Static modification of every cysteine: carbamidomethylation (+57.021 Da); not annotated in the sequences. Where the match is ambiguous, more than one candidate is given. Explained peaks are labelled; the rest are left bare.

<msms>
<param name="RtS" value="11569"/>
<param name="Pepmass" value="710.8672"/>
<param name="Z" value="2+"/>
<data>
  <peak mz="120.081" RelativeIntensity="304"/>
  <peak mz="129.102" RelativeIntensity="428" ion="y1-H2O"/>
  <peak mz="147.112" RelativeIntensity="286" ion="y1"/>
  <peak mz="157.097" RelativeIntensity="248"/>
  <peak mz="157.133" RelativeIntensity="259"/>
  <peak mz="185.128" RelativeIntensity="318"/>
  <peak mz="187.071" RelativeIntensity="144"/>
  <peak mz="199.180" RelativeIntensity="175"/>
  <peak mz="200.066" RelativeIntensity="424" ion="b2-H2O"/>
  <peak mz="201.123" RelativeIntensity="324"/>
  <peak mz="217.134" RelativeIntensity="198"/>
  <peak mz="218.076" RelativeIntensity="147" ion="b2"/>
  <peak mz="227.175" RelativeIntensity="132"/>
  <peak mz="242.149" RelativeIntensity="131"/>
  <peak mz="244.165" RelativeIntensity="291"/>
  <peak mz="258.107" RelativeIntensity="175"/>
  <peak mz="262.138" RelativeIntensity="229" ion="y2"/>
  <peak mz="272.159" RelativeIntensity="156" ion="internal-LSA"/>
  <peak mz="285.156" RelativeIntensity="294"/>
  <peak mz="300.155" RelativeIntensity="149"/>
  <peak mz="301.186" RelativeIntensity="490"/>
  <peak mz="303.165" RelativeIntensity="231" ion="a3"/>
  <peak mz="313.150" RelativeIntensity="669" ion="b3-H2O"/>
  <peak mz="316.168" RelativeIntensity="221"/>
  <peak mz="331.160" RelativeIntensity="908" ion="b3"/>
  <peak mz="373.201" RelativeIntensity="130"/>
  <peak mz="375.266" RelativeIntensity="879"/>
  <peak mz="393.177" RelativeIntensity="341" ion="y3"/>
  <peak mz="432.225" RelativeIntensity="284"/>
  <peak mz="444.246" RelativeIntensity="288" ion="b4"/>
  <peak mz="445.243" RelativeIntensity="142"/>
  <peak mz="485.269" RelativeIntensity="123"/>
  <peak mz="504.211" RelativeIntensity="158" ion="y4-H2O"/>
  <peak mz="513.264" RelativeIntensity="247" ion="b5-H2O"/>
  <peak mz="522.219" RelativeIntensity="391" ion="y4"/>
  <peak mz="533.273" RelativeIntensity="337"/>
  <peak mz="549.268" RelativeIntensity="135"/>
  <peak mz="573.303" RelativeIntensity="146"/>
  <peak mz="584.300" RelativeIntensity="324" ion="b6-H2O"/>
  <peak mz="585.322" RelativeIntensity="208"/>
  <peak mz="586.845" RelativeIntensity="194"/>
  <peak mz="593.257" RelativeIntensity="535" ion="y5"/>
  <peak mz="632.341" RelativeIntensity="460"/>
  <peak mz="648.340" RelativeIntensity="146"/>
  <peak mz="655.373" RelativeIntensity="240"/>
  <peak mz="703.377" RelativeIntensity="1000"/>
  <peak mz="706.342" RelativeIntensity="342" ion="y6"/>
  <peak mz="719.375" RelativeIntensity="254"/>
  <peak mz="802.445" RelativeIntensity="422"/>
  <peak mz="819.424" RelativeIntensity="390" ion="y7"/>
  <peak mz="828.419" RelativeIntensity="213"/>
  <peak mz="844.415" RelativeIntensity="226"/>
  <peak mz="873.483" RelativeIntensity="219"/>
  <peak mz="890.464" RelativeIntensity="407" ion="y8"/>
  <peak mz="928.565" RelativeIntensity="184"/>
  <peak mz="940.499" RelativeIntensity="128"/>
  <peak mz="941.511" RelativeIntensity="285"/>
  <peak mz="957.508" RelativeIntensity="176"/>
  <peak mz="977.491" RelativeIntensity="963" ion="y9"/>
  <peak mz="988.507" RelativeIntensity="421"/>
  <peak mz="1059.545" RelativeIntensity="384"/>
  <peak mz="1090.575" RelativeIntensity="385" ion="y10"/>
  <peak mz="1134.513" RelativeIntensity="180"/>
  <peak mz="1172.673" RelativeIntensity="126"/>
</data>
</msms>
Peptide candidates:
- [+43.0058]-SSLLSALLAEMDK [near certain]
Mods: carbamylation on the N-terminus
Calculated monoisotopic mass: 1419.7279 Da
Precursor mass error: -5.7 ppm
Share of listed intensity explained: 42%
From protein: Multidrug resistance-associated protein 1 (ABCC1, P33527)
Protein positions: 685-697
Order not fixed by the main ion series: S1-S2

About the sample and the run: The sample under study is from Homo sapiens. Proteolytic enzyme: trypsin. Fragmentation was carried out by HCD.